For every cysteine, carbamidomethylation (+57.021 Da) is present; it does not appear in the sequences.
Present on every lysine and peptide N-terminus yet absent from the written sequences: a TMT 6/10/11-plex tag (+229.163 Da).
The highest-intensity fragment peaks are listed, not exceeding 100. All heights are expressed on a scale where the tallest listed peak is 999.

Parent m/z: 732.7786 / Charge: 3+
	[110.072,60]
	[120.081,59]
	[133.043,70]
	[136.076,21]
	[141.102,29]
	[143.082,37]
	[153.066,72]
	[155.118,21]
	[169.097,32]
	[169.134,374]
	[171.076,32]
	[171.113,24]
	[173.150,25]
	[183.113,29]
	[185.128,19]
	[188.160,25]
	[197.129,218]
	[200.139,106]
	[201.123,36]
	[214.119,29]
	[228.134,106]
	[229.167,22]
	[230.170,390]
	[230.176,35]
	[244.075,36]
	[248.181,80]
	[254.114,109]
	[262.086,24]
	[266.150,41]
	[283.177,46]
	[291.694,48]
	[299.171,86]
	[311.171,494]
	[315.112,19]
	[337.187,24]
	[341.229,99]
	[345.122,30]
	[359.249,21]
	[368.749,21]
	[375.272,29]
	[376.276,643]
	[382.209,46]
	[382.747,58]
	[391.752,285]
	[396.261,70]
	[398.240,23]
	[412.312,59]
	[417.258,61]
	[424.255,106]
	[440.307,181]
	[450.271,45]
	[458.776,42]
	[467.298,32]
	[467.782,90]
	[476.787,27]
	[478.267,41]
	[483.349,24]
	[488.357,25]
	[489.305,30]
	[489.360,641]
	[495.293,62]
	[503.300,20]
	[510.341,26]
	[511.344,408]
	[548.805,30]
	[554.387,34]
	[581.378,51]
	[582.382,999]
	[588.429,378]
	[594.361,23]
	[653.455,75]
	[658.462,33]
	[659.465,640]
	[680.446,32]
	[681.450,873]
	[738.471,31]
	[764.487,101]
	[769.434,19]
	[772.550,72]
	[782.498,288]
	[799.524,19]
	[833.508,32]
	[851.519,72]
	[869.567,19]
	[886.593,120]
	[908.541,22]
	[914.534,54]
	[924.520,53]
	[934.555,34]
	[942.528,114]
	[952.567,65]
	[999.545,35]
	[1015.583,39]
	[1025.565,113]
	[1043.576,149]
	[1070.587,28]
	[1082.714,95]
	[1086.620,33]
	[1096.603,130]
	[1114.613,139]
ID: PLAAVTCTAPVNIAVIK, confident, 99%
Modifications: only the fixed ones; Molecular formula: C94[13C]8H176N22[15N]2O26S; Mass error: +1.0 ppm; Intensity explained: 80%; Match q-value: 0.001; Protein match: Diphosphomevalonate decarboxylase (MVD, P53602); Protein positions: 6-22; Protein's organism: Homo sapiens
Annotated peaks:
582.382  b4
681.450  b5
376.276  y1
489.360  y2
659.465  y4
311.171  internal PVN
511.344  b3
230.170  cleaved tag
588.429  y3
169.134  internal PV-CO
782.498  b6
197.129  internal PV
440.307  b2
1043.576  b8
1114.613  b9
1096.603  b9-H2O
886.593  y6
942.528  b7
1025.565  b8-H2O
228.134  internal NI
424.255  internal PVNI
200.139  internal NI-CO
764.487  b6-H2O
1082.714  y8
299.171  internal NIA
653.455  a5
772.550  y5
133.043  Imm-C(cam)
495.293  internal PVNIA
412.312  a2
914.534  a7
924.520  b7-H2O
382.209  internal APVN
1015.583  a8
143.082  internal AA
244.075  internal TC-H2O
201.123  internal VT
554.387  a4
1086.620  a9
169.097  internal AP
141.102  internal AP-CO
183.113  internal VT-H2O
214.119  internal VN
483.349  a3
262.086  internal TC
171.113  internal AV
594.361  internal PVNIAV
398.240  internal VNIA
359.249  y1-NH3
185.128  internal LA
869.567  y6-NH3

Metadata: organism=Homo sapiens. Methanol/chloroform precipitation, urea lysis, LysC/trypsin digestion, C18 SepPak desalting, TMT labelling, pooling, high-pH reversed-phase fractionation (8 fractions); Q Exactive HF. Experimental condition: run type: fraction series; material: cells; fraction: 8. Proteins were subjected to digestion with trypsin. Fragment spectra were generated by HCD and measured on Q Exactive HF.